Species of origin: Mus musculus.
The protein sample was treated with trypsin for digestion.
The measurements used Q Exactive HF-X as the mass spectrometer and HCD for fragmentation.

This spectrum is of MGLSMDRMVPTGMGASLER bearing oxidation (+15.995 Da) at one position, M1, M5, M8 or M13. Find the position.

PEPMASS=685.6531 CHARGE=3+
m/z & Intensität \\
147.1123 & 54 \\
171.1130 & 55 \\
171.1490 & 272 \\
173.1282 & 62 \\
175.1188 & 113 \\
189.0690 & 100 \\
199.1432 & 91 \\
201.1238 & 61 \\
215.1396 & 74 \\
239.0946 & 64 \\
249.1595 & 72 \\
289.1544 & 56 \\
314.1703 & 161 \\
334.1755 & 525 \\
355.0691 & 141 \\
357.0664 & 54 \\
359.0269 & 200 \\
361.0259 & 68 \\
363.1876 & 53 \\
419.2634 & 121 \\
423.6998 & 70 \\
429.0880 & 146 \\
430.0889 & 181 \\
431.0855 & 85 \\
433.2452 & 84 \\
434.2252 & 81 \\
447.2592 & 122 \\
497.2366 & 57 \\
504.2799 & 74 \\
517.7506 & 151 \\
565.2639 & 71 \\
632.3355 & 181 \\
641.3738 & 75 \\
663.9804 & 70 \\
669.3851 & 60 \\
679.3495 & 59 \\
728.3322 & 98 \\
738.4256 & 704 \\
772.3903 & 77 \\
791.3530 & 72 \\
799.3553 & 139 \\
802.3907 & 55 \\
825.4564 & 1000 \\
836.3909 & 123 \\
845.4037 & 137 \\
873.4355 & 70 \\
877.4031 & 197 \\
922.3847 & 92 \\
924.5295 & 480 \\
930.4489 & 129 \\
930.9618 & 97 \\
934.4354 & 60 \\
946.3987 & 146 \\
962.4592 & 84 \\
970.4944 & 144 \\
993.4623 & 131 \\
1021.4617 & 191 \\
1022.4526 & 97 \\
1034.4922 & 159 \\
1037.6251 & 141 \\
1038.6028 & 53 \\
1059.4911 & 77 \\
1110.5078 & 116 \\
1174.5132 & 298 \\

The residue carrying it is M13: MGLSMDRMVPTGM[Oxidation]GASLER. Putting the modification on M13 matches y10^2 at 517.7506, b9 at 1021.4617 and y10 at 1034.4922; putting it on M8 does not. Localization to M13 is in line with y10^2 at 517.7506, b9 at 1021.4617 and y10 at 1034.4922; localization to M5 is not. Ion(s) y16^2 at 877.4031, b9 at 1021.4617 and y10 at 1034.4922: match for M13, no match for M1.

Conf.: 0.99
Peak assignments: 175.12: y1; 189.07: b2; 504.28: y4; 517.75: y10^2; 632.34: y6; 772.39: y8-64; 791.35: b7; 836.39: y8; 845.40: y16-64^2; 873.44: y9-64; 877.40: y16^2; 922.38: b8; 962.46: y18^2; 970.49: y10-64; 993.46: a9; 1021.46: b9; 1034.49: y10
Probable second peptide in the scan: LGYLVSPPQQIR (2+), giving 171.11: b2; 334.18: b3; 447.26: b4; 641.37: y5; 738.43: y6; 825.46: y7; 924.53: y8